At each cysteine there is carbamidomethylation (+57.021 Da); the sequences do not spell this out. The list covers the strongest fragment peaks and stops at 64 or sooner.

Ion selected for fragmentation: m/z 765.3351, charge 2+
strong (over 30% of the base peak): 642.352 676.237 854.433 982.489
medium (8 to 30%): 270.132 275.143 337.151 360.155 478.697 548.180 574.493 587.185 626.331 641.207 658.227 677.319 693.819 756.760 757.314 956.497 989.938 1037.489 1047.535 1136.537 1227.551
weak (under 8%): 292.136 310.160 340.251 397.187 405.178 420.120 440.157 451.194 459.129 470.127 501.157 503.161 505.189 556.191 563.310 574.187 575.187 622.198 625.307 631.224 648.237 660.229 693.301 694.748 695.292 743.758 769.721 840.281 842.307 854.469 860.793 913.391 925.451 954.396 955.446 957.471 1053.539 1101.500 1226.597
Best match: SGCN(deam)GAGAPDPLQER
Posterior probability: 0.85
Mods: deamidation on N4
Precursor mass error: -1.3 ppm
Intensity explained: 48%
Bond coverage: 6 of 14
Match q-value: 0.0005
Organism: Chlamydomonas reinhardtii
Precursor neutral mass: 1528.656 Da
Annotation:
b4 420.120
b5-H2O 459.129
b6 548.180
b7-H2O 587.185
y5 642.352
a8 648.237
b8-H2O 658.227
b8 676.237
y13 2+ 693.301
y7 854.433
y9 982.489
y10 1053.539

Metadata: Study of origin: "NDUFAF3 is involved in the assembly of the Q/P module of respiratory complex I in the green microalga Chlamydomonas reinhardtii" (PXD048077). The sample analysed here came from Chlamydomonas reinhardtii. Digestion enzyme: trypsin. What were the spectra measured on? Q Exactive.